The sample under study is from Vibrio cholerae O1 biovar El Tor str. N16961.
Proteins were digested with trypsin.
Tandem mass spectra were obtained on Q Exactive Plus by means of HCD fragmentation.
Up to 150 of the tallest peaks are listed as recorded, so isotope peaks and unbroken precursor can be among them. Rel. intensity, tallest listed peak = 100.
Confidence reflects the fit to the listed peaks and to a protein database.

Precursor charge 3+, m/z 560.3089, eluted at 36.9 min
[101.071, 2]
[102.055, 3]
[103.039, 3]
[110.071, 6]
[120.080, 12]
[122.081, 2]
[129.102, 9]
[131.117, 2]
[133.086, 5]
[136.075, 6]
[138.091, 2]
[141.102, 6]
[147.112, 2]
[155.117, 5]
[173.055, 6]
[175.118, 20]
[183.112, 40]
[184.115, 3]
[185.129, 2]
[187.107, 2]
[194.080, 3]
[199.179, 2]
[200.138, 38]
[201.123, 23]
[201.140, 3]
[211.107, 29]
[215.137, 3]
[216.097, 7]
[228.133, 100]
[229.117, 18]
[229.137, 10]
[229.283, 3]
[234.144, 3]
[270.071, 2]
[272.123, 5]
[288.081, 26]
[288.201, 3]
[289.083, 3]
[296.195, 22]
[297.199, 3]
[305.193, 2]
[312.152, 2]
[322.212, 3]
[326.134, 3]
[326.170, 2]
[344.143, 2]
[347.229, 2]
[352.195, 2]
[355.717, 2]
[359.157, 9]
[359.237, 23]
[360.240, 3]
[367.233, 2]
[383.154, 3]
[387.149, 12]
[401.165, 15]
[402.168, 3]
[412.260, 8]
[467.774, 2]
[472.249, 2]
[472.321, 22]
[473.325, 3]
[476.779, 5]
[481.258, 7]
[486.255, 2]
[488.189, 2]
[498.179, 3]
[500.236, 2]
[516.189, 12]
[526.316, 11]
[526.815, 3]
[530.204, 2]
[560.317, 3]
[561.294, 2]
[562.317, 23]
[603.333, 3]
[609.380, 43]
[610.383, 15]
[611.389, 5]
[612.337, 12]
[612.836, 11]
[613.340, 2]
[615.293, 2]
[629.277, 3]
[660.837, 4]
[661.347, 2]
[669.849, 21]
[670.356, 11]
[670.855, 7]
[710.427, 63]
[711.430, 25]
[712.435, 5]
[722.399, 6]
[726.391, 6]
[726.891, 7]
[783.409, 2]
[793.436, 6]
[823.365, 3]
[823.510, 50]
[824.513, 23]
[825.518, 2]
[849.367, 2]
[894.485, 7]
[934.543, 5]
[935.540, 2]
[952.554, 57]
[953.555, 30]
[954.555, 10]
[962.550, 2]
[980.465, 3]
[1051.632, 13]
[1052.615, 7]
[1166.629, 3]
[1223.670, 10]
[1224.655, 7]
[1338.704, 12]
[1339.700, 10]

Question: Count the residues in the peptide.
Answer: 15 residues.

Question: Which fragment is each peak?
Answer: 102.06 = imm. E; 110.07 = imm. H; 173.06 = internal N(deam)G; 175.12 = y(1); 185.13 = internal LA; 200.14 = a(2); 201.12 = internal IN(deam)-28; 201.14 = a(2) isotope; 211.11 = b(2)-17; 215.14 = internal LT; 228.13 = b(2); 229.12 = internal IN(deam); 229.14 = b(2) isotope; 272.12 = internal GDV; 288.08 = internal N(deam)GD; 288.20 = y(2); 289.08 = internal N(deam)GD isotope; 305.19 = y(5)^2; 326.13 = internal DVE-18; 344.14 = internal DVE; 352.20 = internal LTH; 355.72 = y(6)^2; 359.24 = y(3); 360.24 = y(3) isotope; 387.15 = internal N(deam)GDV; 401.17 = internal IN(deam)GD; 402.17 = internal IN(deam)GD isotope; 412.26 = y(7)^2; 467.77 = y(8)-18^2; 472.32 = y(4); 473.33 = y(4) isotope; 476.78 = y(8)^2; 526.32 = y(9)^2; 526.82 = y(9)^2 isotope; 603.33 = y(11)-18^2; 609.38 = y(5); 610.38 = y(5) isotope; 611.39 = y(5) 2nd isotope; 612.34 = y(11)^2; 612.84 = y(11)^2 isotope; 613.34 = y(11)^2 2nd isotope; 660.84 = b(12)^2; 669.85 = y(12)^2; 670.36 = y(12)^2 isotope; 670.86 = y(12)^2 2nd isotope; 710.43 = y(6); 711.43 = y(6) isotope; 712.44 = y(6) 2nd isotope; 726.39 = y(13)^2; 726.89 = y(13)^2 isotope; 783.41 = y(14)^2; 823.51 = y(7); 824.51 = y(7) isotope; 825.52 = y(7) 2nd isotope; 934.54 = y(8)-18; 935.54 = y(8)-18 isotope; 952.55 = y(8); 953.56 = y(8) isotope; 954.56 = y(8) 2nd isotope; 1223.67 = y(11); 1338.70 = y(12); 1339.70 = y(12) isotope

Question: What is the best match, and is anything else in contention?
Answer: LNIN(deam)GDVELTHLAIR
Confidence in the match: very strong, 99%

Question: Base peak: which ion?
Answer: At m/z 228.133: b(2), corresponding to the first 2 residues (LN), charge 1+.